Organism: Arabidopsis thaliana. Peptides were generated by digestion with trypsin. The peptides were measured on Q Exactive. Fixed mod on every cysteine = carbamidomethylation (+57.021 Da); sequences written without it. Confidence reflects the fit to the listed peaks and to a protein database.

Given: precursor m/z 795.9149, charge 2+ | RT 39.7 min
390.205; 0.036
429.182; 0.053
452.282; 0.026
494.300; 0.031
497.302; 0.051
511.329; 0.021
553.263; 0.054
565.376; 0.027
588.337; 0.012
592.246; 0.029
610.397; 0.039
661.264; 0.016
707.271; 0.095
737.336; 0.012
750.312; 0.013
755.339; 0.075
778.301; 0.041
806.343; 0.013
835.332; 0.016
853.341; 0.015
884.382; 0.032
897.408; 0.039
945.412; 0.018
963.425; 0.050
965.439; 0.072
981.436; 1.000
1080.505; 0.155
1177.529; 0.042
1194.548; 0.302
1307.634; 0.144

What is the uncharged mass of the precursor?
1589.815 Da, which is the difference m/z − 1.00728 multiplied by 2.

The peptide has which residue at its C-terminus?
K (lysine).

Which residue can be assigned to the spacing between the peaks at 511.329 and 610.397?
The difference is 99.068, which corresponds to valine (V), residue mass 99.068.

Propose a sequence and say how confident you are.
IGIINVPEW[Oxidation]YDAGK
Chance of being right: 0.90

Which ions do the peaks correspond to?
429.182 is internal PEW[Oxidation], 494.300 is b_5-NH3, 511.329 is b_5, 553.263 is y_5, 592.246 is internal PEW[Oxidation]Y, 610.397 is b_6, 707.271 is internal PEW[Oxidation]YD, 755.339 is y_6, 884.382 is y_7, 963.425 is y_8-H2O, 981.436 is y_8, 1080.505 is y_9, 1177.529 is y_10-NH3, 1194.548 is y_10, 1307.634 is y_11

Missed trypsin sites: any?
No.

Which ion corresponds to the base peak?
m/z 981.436 corresponds to y_8, i.e. the last 8 residues (PEWYDAGK), charge 1+.

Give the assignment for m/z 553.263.
Ion y_5 is the peak at m/z 553.263: the last 5 residues (YDAGK), charge 1+.

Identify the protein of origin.
Chlorophyll a-b binding protein 4, chloroplastic (LHCA4, P27521), residues 119 to 132 (not unique: other genes encoding it, 1).